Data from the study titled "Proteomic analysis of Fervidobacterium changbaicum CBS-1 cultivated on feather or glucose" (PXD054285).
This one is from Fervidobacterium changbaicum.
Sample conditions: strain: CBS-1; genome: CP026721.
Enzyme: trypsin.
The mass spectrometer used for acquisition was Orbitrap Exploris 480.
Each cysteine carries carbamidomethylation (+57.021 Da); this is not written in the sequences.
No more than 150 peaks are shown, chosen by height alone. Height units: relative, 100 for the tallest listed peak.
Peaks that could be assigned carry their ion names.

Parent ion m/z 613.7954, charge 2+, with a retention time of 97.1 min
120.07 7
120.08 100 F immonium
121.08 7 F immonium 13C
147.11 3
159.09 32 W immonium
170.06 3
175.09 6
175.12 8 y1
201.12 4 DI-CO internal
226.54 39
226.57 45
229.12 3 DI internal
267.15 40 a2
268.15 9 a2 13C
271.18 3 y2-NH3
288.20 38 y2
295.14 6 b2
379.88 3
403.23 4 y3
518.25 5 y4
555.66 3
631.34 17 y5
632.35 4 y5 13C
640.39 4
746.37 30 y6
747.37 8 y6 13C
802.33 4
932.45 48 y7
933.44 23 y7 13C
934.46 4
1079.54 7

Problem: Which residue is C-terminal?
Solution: Residue: arginine (R).

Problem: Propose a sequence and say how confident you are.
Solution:
- FFWDIDDIR (prob. 0.99)

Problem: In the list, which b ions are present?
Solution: b2.

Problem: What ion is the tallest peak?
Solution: m/z 120.08 is assigned as F immonium, that is, the immonium ion of phenylalanine.

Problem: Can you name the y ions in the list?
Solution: y1, y2, y3, y4, y5, y6 and y7.